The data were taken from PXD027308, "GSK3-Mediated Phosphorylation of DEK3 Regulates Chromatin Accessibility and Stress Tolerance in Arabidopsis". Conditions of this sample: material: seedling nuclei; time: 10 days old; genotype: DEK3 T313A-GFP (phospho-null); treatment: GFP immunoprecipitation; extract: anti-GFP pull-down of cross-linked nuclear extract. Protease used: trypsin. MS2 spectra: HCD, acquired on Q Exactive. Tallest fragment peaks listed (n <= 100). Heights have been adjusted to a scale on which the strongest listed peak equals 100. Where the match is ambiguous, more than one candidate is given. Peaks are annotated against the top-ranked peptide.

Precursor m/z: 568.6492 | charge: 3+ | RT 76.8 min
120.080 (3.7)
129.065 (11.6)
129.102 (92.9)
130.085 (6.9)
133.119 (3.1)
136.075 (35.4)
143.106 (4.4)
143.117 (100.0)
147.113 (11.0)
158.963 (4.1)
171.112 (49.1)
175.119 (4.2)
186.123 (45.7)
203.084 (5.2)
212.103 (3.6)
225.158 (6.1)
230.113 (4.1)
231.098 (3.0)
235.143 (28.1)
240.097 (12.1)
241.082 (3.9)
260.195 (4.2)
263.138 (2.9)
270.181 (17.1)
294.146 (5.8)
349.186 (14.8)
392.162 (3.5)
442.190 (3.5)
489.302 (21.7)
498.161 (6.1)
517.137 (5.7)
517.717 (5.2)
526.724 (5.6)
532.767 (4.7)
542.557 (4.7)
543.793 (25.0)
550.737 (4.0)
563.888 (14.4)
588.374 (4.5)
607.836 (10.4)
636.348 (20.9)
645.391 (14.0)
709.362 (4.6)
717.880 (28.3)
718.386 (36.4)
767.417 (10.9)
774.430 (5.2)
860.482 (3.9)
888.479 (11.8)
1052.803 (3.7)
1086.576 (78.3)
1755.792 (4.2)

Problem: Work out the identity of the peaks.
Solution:
y1 147.113
y2 260.195
y4 489.302
y5 588.374
y6 645.391
y7 774.430
y8 888.479
y10 1086.576
y10(2+) 543.793
y11(2+) 607.836
y12(2+) 636.348
y13(2+) 717.880
y14(2+) 767.417
b2 171.112
b3 270.181
y1-H2O 129.102
y1-NH3 130.085
y13-NH3(2+) 709.362
a2 143.117
int GK 186.123
int TQ-H2O 212.103
int TQ 230.113
int VY-CO 235.143
int VY 263.138
int YGK 349.186
int PTNQ[Deamidated] 442.190
Y immonium 136.075
y13(2+) iso1 718.386

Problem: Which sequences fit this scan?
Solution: GIVYGKPTNQ[Deamidated]GVTQLK (fairly high, 95%)

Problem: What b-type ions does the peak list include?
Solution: b2 and b3.

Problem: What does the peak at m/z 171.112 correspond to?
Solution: The ion b2 gives the peak at m/z 171.112; it corresponds to the first 2 residues (GI), charge 1+.